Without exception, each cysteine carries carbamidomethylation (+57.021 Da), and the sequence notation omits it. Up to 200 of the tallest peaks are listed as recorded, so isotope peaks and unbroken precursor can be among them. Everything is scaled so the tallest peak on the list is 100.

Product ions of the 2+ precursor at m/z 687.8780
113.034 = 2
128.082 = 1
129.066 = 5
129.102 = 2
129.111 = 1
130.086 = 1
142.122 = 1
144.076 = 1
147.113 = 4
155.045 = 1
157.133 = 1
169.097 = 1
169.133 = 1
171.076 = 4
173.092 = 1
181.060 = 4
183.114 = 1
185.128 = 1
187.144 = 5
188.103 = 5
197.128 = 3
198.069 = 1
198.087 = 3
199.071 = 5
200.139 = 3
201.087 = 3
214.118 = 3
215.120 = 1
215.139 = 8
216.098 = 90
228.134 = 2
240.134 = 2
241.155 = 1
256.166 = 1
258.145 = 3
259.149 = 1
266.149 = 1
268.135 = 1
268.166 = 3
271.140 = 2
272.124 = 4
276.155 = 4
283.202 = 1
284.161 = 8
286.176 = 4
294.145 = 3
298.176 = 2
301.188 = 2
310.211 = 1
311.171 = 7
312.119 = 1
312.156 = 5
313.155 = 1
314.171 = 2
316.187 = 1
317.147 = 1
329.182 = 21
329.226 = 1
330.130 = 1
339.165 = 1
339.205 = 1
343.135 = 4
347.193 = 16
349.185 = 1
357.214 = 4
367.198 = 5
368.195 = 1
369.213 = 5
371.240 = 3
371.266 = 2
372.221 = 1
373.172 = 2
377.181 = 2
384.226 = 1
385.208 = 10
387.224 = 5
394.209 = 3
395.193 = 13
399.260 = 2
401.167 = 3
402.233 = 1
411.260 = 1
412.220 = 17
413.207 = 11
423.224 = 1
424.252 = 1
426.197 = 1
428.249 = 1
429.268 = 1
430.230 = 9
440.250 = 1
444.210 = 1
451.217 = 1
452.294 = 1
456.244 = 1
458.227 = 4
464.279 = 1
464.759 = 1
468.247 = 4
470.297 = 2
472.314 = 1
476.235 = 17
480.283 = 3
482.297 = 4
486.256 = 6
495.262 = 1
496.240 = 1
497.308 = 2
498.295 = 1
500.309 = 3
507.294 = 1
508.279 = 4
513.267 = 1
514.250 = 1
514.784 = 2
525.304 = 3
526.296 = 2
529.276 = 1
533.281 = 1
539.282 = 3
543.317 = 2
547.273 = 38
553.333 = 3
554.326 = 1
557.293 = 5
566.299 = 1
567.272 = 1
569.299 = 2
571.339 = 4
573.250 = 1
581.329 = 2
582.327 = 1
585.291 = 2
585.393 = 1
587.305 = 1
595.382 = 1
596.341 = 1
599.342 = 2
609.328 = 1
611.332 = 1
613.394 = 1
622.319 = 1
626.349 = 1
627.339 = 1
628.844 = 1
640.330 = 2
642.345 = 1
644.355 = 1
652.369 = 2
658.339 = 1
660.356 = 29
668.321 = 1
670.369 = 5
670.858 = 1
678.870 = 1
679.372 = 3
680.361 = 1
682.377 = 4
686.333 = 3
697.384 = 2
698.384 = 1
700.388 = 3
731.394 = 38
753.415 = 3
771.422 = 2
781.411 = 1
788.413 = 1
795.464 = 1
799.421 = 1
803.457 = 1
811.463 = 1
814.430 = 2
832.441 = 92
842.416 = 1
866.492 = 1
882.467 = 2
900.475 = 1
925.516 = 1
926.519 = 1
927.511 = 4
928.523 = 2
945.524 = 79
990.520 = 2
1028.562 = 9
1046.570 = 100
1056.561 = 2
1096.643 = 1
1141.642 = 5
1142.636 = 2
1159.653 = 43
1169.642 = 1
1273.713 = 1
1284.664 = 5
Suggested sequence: TNLTLTAIAEAEK (0.99)
Modifications: none
Monoisotopic mass: 1373.7402 Da
Precursor error: +0.9 ppm
From protein: Trigger factor (tig, P66934)
Position in protein: 359-371
Observed mass: 1373.741 Da
Labelled peaks: y1-H2O at 129.102; y1-NH3 at 130.086; y1 at 147.113; internal AI-CO at 157.133; internal TA at 173.092; internal AI at 185.128; internal LT-CO at 187.144; a2 at 188.103; internal LT-H2O at 197.128; b2-H2O at 198.087; b2-NH3 at 199.071; internal NL-CO at 200.139; internal AE at 201.087; internal LT at 215.139; b2 at 216.098; internal NL at 228.134; internal AIA at 256.166; y2-H2O at 258.145; y2-H2O M+1 at 259.149; internal LTA-H2O at 268.166; internal AEA at 272.124; y2 at 276.155; internal LTA at 286.176; internal TLT-H2O at 298.176; a3 at 301.188; b3-H2O at 311.171; internal EAE-H2O at 312.119; b3-NH3 at 312.156; internal IAE at 314.171; internal TLT at 316.187; b3 at 329.182; internal EAE at 330.130; y3 at 347.193; internal TAIA at 357.214; internal AIAE at 385.208; internal TLTA at 387.224; internal LTAI at 399.260; internal AEAE at 401.167; a4 at 402.233; b4-H2O at 412.220; b4-NH3 at 413.207; internal LTLT at 429.268; b4 at 430.230; y4-H2O at 458.227; y4 at 476.235; y10-H2O^2 at 514.784; b5-H2O at 525.304; b5 at 543.317; y5 at 547.273; b6-H2O at 626.349; b6-NH3 at 627.339; y12-NH3^2 at 628.844; y6-H2O at 642.345; b6 at 644.355; y6 at 660.356; precursor-H2O^2 at 678.870; b7-H2O at 697.384; b7-H2O M+1 at 698.384; y7 at 731.394; b8-NH3 at 811.463; y8-H2O at 814.430; y8 at 832.441; y9-H2O at 927.511; y9 at 945.524; b10 at 1028.562; y10 at 1046.570; y11-H2O at 1141.642; y11-H2O M+1 at 1142.636; y11 at 1159.653

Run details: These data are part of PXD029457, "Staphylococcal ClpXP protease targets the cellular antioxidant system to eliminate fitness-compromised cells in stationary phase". Species: Staphylococcus aureus. 100 µg protein reduced (DTT), alkylated (iodoacetamide), trypsin digested, C18 cleaned; 500 ng on 50 cm PepMap C18 nanoLC, 155 min gradient; Orbitrap Fusion Lumos DDA, HCD, MS1 120k, MS2 30k. The digestion used trypsin. These spectra were measured on Orbitrap Fusion Lumos.